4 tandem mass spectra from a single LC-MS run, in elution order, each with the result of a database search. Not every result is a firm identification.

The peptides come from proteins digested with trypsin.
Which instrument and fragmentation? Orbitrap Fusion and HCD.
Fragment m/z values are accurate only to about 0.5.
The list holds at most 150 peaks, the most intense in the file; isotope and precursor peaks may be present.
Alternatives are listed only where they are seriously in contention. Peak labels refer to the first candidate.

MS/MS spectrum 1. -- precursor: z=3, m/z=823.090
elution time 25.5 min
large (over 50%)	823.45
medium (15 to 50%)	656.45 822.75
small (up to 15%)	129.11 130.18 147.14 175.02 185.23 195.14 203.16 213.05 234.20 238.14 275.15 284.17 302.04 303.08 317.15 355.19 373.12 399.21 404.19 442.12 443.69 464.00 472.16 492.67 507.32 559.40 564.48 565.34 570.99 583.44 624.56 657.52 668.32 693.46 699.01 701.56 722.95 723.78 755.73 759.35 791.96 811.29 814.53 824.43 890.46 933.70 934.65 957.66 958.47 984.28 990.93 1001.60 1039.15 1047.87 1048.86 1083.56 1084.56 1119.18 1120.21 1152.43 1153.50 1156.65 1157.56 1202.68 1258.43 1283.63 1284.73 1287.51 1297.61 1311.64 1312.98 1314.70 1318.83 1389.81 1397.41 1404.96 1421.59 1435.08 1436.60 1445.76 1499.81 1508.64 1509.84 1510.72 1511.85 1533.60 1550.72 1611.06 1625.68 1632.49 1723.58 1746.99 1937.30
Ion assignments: none
Best match: unidentified

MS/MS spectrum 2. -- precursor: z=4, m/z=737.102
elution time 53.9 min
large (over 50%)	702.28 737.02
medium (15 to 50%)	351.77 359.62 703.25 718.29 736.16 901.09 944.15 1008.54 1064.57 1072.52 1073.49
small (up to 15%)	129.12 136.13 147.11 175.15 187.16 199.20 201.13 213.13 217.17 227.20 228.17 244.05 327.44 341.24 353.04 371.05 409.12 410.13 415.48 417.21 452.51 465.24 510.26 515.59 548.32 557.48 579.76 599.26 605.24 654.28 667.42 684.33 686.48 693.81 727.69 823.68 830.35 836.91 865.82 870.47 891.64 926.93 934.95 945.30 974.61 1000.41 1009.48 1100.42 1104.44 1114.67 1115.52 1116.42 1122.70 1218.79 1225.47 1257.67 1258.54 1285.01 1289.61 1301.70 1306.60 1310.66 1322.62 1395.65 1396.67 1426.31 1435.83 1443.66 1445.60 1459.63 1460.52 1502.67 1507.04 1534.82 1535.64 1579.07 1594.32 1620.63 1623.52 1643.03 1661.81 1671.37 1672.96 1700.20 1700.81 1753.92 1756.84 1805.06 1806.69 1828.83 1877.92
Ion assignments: {"702.28": "y(6)", "351.77": "y(6)++", "703.25": "y(6) isotope", "1072.52": "b(17)++", "944.15": "b(15)++", "1008.54": "y(17)++ or b(16)++", "605.24": "y(5)", "934.95": "y(16)++ or b(15)-H2O++", "175.15": "y(1)", "136.13": "imm(Y)", "830.35": "b(6)", "891.64": "b(14)-H2O++", "684.33": "y(6)-H2O", "213.13": "b(3)++", "1459.63": "b(11)", "548.32": "y(4)", "417.21": "y(3)", "1114.67": "y(19)++", "1460.52": "b(11) isotope", "1322.62": "b(10)"}
Best match: MRHYEIVFM(ox)VHPDQSEQVPGMIER at M+1
Match confidence: 50%
Also possible: MR(cit)HYEIVFM(ox)VHPDQSEQVPGMIER (confidence 30%)

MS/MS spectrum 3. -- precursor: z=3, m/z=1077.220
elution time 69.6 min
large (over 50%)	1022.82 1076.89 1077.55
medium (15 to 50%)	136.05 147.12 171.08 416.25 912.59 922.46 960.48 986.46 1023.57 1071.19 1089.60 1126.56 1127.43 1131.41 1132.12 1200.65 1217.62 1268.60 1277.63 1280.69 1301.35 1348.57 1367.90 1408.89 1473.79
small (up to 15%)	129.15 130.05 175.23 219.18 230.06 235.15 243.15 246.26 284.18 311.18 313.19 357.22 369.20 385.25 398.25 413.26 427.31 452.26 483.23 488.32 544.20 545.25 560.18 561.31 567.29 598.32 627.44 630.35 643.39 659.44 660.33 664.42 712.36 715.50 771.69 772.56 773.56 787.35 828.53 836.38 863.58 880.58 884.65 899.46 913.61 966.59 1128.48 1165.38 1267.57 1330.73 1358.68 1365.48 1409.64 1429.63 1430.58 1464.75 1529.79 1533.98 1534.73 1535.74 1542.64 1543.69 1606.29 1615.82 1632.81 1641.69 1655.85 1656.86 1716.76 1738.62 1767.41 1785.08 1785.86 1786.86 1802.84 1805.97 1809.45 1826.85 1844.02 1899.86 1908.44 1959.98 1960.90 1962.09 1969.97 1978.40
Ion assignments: {"1089.60": "y(10)", "960.48": "y(9)", "1408.89": "y(25)++", "1217.62": "y(11)", "171.08": "b(2)", "416.25": "y(4)", "147.12": "y(1)", "129.15": "y(1)-H2O", "715.50": "b(13)++", "772.56": "y(7)", "284.18": "b(3)", "1330.73": "y(12)", "828.53": "b(15)++", "1365.48": "y(24)++", "246.26": "y(2)", "1430.58": "b(13) isotope", "398.25": "y(4)-H2O", "1429.63": "b(13)", "771.69": "b(14)++", "643.39": "y(6)", "413.26": "b(4)", "385.25": "a(4)", "1529.79": "y(27)++", "773.56": "y(7) isotope", "1543.69": "b(14) isotope", "1542.64": "b(14)", "787.35": "y(14)++", "452.26": "y(8)++", "1655.85": "b(15)", "1656.86": "b(15) isotope"}
Best match: AVIESENSAERDQLLENLQEGMEVKGIVK at M+1
Match confidence: 85%
Also possible: n/a

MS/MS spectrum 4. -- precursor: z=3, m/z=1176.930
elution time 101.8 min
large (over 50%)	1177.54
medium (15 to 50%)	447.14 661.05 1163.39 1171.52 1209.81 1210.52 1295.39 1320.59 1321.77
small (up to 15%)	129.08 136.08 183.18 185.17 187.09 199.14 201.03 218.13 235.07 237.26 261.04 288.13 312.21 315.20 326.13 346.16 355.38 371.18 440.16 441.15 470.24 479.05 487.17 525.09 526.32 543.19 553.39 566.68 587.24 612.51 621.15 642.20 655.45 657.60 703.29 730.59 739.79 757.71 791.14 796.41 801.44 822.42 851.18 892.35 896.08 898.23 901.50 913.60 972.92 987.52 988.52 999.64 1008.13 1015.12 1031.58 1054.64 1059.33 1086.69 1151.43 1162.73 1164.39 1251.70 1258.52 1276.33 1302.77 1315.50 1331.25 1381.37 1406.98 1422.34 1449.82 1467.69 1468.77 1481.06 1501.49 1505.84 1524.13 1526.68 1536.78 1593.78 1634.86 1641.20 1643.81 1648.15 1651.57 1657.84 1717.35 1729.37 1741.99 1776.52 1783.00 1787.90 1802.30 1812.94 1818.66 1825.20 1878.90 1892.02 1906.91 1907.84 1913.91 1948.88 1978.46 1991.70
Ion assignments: {"661.05": "y(13)++", "1320.59": "y(13)", "1321.77": "y(13) isotope", "987.52": "y(10)", "612.51": "y(12)++", "901.50": "b(15)++", "1031.58": "b(17)++", "129.08": "y(1)-H2O", "1086.69": "y(11)", "851.18": "b(14)++", "1468.77": "y(14) isotope", "218.13": "y(2)", "1467.69": "y(14)", "136.08": "imm(Y)", "1449.82": "y(14)-H2O", "1008.13": "y(19)++", "346.16": "y(3)", "822.42": "b(13)++", "801.44": "y(8)", "988.52": "y(10) isotope", "587.24": "y(6)", "703.29": "b(5)", "791.14": "y(15)++", "1643.81": "b(13)", "1948.88": "b(16)"}
Best match: K(carb)LFDRYYGEVAEEGTFLFPHVADTLGALQAK
Match confidence: 50%
Also possible: n/a